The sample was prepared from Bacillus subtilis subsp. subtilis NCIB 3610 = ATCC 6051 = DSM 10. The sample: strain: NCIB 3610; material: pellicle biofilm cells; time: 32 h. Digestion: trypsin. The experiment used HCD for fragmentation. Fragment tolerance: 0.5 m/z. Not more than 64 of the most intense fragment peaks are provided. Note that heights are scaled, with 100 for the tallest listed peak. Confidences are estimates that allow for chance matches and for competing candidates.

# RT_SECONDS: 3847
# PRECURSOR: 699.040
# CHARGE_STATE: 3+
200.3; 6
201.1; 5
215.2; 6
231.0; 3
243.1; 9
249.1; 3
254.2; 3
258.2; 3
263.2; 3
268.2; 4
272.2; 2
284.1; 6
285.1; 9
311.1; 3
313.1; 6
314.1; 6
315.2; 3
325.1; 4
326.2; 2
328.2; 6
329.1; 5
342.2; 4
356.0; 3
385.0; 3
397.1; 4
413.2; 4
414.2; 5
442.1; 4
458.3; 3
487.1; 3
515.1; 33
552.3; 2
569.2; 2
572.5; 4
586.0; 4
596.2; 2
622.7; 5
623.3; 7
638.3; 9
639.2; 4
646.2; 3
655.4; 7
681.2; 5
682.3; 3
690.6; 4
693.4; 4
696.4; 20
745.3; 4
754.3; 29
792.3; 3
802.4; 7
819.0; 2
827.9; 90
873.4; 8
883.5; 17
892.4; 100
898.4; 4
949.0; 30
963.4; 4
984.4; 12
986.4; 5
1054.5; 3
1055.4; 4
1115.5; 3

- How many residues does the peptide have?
  18 residues in total.

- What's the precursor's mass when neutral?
  The expression (m/z − 1.00728) × 3 evaluates to 2094.098 Da.

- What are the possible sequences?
  GAALEFDFTDLFIPQVRR (99%)

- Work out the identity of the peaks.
  515.1	y8++
572.5	y9++
696.4	y11++
754.3	y12++
827.9	y13++
892.4	y14++
949.0	y15++
984.4	y16++
442.1	b5+
638.3	y5-NH3+
285.1	a4+
639.2	y5-NH3+ isotope

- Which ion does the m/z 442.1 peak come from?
  The ion b5+ accounts for m/z 442.1: the first 5 residues (GAALE), charge 1+.

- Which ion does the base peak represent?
  The signal at m/z 892.4 corresponds to y14++, namely the last 14 residues (EFDFTDLFIPQVRR), charge 2+.

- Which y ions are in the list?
  y8, y9, y11, y12, y13, y14, y15 and y16.

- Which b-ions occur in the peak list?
  b5.